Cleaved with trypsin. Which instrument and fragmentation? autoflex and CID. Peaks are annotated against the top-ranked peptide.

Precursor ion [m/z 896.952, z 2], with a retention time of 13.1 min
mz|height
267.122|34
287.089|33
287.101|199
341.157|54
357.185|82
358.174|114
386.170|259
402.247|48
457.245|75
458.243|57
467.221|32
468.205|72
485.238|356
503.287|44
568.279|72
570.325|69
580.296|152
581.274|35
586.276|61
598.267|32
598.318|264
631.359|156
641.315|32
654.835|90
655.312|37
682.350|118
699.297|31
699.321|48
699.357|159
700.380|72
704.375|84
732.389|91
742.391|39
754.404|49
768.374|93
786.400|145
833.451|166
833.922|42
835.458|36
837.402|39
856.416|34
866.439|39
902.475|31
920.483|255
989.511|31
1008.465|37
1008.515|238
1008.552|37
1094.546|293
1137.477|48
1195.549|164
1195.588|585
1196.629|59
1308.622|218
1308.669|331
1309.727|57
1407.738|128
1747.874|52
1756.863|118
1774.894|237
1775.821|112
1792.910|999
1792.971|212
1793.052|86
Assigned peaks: y3 +QVR at 402.247, y4 +T at 503.287, y5 +Q at 631.359, y6 +T at 732.389, y7 +T at 833.451, y8 +S at 920.483, y10 +SS at 1094.546, y11 +T at 1195.588, y12 +L at 1308.669, y12++ at 654.835, y13 +V at 1407.738, y13++ at 704.375, b3 +GND at 287.101, b4 +V at 386.170, b5 +V at 485.238, b6 +L at 598.318, b7 +T at 699.357, b8 +S at 786.400, y8-H2O at 902.475, y9-H2O at 989.511, b5-H2O at 467.221, b5-NH3 at 468.205, b7-NH3 at 682.350, b8-H2O at 768.374, b9-NH3 at 856.416, a4 at 358.174, a6 at 570.325, prec at 1792.910
Proposed peptide: GNDVVLTSSSTTQTQVR
Confidence: 99%
Alternatives: none
Calculated mass: 1791.8963 Da
Matched intensity: 65%
Cleavages seen: 12 of 16
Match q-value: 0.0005
Precursor neutral mass: 1791.889 Da